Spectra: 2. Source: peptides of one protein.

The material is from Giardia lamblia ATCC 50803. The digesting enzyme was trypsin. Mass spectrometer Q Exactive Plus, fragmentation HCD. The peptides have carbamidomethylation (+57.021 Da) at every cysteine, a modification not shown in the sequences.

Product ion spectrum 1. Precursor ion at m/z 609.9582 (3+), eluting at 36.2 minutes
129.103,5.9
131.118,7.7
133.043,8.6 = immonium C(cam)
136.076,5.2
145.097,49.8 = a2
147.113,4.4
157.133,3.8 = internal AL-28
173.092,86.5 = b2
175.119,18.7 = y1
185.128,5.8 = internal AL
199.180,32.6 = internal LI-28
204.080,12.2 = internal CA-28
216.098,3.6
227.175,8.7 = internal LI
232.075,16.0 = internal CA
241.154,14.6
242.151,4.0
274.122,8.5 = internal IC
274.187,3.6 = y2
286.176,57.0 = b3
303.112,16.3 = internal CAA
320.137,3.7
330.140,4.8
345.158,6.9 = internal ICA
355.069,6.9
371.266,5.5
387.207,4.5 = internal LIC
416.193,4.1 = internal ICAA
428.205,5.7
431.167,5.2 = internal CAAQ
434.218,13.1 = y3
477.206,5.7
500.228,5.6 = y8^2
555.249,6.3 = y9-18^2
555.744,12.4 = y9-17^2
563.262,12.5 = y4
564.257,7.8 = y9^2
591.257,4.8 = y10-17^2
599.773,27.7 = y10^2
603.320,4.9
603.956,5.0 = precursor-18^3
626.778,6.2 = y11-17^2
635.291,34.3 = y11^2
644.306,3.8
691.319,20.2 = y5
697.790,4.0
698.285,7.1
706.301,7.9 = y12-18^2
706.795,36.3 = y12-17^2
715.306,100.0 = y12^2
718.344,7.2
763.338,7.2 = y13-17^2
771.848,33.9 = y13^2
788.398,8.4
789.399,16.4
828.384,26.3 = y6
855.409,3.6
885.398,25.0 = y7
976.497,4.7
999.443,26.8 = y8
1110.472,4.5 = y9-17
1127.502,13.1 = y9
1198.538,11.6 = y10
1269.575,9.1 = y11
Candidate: TALICAAQNGHQECVR (0.99)

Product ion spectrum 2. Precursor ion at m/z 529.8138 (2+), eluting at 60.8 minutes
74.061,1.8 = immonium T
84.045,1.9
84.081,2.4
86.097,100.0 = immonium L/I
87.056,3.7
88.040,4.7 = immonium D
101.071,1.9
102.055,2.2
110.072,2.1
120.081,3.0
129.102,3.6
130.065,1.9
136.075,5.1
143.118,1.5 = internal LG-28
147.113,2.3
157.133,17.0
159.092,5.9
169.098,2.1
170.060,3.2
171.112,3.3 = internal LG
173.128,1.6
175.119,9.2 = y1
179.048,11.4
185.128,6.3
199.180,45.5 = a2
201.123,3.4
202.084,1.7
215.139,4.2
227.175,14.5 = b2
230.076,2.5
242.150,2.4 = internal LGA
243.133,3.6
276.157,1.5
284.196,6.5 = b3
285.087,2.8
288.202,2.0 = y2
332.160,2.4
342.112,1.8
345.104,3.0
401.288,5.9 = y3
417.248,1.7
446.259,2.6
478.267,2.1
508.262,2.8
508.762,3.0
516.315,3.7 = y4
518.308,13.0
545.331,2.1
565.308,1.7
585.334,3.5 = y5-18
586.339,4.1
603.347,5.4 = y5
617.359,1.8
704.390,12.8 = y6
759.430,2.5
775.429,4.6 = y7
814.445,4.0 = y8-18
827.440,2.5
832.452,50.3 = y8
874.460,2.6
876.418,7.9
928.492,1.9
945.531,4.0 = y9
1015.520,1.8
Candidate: LLGATSDLIR (0.99)

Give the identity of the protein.
Ankyrin repeat protein 1 (GL50803_0014679, A0A644F065, Giardia intestinalis).

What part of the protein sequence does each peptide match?
LLGATSDLIR (38-47), TALICAAQNGHQECVR (301-316).

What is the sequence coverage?
The covered part amounts to 26 of 432 residues (6%).